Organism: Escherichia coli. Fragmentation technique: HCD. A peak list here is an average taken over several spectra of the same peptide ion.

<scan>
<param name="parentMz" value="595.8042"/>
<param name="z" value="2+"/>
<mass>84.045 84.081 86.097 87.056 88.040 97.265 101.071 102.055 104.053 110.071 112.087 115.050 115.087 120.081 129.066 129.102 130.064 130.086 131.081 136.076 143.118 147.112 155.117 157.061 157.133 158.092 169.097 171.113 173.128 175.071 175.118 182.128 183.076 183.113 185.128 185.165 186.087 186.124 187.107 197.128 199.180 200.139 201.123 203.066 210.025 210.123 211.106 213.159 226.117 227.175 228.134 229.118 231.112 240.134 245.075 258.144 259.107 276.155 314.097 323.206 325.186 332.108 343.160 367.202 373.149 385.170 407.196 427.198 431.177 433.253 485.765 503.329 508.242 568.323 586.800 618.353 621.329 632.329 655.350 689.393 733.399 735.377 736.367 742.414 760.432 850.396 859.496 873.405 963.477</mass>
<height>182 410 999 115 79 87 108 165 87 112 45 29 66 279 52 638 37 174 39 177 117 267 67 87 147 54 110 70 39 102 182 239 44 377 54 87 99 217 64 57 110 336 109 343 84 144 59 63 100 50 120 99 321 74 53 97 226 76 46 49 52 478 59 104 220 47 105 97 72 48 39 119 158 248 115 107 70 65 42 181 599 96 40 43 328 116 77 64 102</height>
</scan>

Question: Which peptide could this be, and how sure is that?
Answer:
  SDEVAADTVRK	confident

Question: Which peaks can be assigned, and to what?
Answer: 84.045 = Imm-E-H2O | 84.081 = Imm-K-NH3 | 88.040 = Imm-D | 102.055 = Imm-E | 112.087 = Imm-R-NH3 | 129.102 = y1-H2O+ | 130.086 = y1-NH3+ | 147.112 = y1+ | 175.071 = a2+ | 203.066 = b2+ | 314.097 = b3-H2O+ | 332.108 = b3+ | 431.177 = b4+ | 485.765 = y9-H2O++ | 503.329 = y4+ | 586.800 = parent-H2O++ | 618.353 = y5+ | 689.393 = y6+ | 742.414 = y7-H2O+ | 760.432 = y7+ | 859.496 = y8+

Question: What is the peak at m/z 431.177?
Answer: At m/z 431.177: b4+, corresponding to the first 4 residues (SDEV), charge 1+.